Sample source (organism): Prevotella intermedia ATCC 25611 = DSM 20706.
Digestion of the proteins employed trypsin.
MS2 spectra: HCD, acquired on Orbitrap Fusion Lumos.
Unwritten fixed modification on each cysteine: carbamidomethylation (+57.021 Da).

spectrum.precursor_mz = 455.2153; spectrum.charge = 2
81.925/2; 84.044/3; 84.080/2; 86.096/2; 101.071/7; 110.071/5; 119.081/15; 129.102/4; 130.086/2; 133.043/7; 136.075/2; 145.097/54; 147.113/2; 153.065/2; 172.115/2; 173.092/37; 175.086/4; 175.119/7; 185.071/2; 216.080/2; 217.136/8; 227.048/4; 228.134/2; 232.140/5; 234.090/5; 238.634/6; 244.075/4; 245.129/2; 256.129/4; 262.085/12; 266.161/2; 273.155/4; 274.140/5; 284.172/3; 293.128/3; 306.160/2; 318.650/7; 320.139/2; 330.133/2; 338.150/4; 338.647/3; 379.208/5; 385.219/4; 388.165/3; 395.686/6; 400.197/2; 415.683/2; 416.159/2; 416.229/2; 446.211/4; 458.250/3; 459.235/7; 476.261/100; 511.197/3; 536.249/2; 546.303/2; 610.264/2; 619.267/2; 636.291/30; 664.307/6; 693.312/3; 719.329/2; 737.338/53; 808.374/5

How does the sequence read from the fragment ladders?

Converting the precursor at m/z 455.2153 (2+) to neutral mass gives 908.416 Da.

y ions, from the C-terminus, starting at water plus a proton (19.018):
y1 175.119: +156.101 = R
y2 232.140: +57.021 = G
y3 379.208: +147.068 = F
y4 476.261: +97.053 = P
y5 636.291: +160.030 = C(+57.02)
y6 737.338: +101.047 = T
y7 808.374: +71.036 = A
Delta mass, final y ion to intact peptide (MH+): 101.05 = T

Reading from the N-terminal end, the b series starts at a proton (1.007):
b2 173.092: +172.085 = a gap, perhaps A + T
b3 274.140: +101.048 = T

The matched peptide reads TATCPFGR and has a calculated mass of 908.417 Da.

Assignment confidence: 0.99
Labelled peaks:
| m/z | ion |
|---|---|
| 175.119 | y1 |
| 232.140 | y2 |
| 379.208 | y3 |
| 476.261 | y4 |
| 238.634 | y4^2 |
| 636.291 | y5 |
| 318.650 | y5^2 |
| 737.338 | y6 |
| 808.374 | y7 |
| 173.092 | b2 |
| 274.140 | b3 |
| 458.250 | y4-H2O |
| 459.235 | y4-NH3 |
| 619.267 | y5-NH3 |
| 719.329 | y6-H2O |
| 395.686 | y7-H2O^2 |
| 256.129 | b3-H2O |
| 416.159 | b4-H2O |
| 145.097 | a2 |
| 446.211 | precursor-H2O^2 |
| 234.090 | int. TC-CO |
| 244.075 | int. TC-H2O |
| 245.129 | int. PF |
| 262.085 | int. TC |
| 133.043 | imm C(cam) |